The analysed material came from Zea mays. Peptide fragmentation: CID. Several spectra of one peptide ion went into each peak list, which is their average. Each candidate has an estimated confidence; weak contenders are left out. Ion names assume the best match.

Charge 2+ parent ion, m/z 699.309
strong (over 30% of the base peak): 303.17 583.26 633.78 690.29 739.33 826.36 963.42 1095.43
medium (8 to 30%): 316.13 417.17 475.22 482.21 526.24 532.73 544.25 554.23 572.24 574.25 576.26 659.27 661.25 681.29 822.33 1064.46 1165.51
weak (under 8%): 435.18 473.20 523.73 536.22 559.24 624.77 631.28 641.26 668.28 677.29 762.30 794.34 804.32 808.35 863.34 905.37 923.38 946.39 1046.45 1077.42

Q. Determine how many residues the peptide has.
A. It has 12 residues.

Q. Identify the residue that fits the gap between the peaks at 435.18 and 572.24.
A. The gap is 137.06, which matches histidine (H), residue mass 137.06.

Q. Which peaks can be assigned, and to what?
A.
- 303.17: y2 +QR
- 475.22: y4 +GD
- 576.26: y5 +T
- 739.33: y6 +Y
- 826.36: y7 +S
- 963.42: y8 +H
- 482.21: y8^2+
- 1064.46: y9 +T
- 532.73: y9^2+
- 1165.51: y10 +T
- 583.26: y10^2+
- 633.78: y11^2+ +T
- 435.18: b4
- 572.24: b5 +H
- 659.27: b6 +S
- 822.33: b7 +Y
- 923.38: b8 +T
- 1095.43: b10 +GD
- 559.24: y5-17
- 808.35: y7-18
- 946.39: y8-17
- 473.20: y8-18^2+
- 1046.45: y9-18
- 523.73: y9-18^2+
- 574.25: y10-18^2+
- 624.77: y11-18^2+
- 316.13: b3-18
- 417.17: b4-18
- 554.23: b5-18
- 641.26: b6-18
- 804.32: b7-18
- 905.37: b8-18
- 1077.42: b10-18
- 544.25: a5
- 631.28: a6
- 794.34: a7
- 690.29: parent-18^2+

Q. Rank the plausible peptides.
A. MTTTHSYTGDQR
P(correct): 99%
Close rivals: n/a

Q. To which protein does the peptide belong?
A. Glyceraldehyde-3-phosphate dehydrogenase A, chloroplastic (GAPA, P09315), residues 243 to 254.